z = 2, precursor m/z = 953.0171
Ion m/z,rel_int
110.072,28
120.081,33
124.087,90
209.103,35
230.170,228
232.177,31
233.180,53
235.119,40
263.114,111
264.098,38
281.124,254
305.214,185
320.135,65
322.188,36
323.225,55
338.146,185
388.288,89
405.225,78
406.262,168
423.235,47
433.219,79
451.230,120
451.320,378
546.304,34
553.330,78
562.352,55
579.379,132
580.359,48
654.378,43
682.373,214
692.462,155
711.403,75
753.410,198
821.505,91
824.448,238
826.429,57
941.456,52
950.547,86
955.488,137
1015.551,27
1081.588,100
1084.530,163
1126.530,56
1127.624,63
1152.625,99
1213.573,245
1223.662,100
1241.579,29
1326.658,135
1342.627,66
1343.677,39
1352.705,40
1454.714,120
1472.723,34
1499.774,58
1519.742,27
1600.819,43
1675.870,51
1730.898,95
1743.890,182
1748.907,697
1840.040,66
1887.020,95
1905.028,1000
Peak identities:
mz,ion
451.320,y1 +K(tmtpro)
579.379,y2 +Q
692.462,y3 +L
821.505,y4 +E
950.547,y5 +E
1081.588,y6 +M
1152.625,y7 +A
1223.662,y8 +A
1352.705,y9 +E
1499.774,y10 +F
406.262,b1 +(tmtpro)-T
553.330,b2 +F
682.373,b3 +E
753.410,b4 +A
824.448,b5 +A
955.488,b6 +M
1084.530,b7 +E
1213.573,b8 +E
1326.658,b9 +L
1454.714,b10 +Q
562.352,y2-NH3
654.378,a3
1905.028,prec
120.081,imm. F
305.214,tag ion
Best hit: (tmtpro)-TFEAAMEELQK(tmtpro)
How sure: 0.99
Elemental formula: C72[13C]14H139N15[15N]4O26S
Theoretical neutral mass: 1904.0210 Da
Precursor mass error: -0.7 ppm
Explained intensity: 55%
Bond coverage: 10 of 10
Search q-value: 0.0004
From protein: Titin (TTN, A0A9F5I8Y1)
Residues: 3987-3997
Species: Python bivittatus
Order not shown by the fragments: none

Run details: The biological material was derived from Python bivittatus. Sample details: material: heart ventricle tissue; mixed: pooled feeding timepoints (TMT multiplex). The protease used was trypsin. Acquired on Q Exactive HF-X. Fragments with a clear isotope pattern were recalculated as singly charged ions.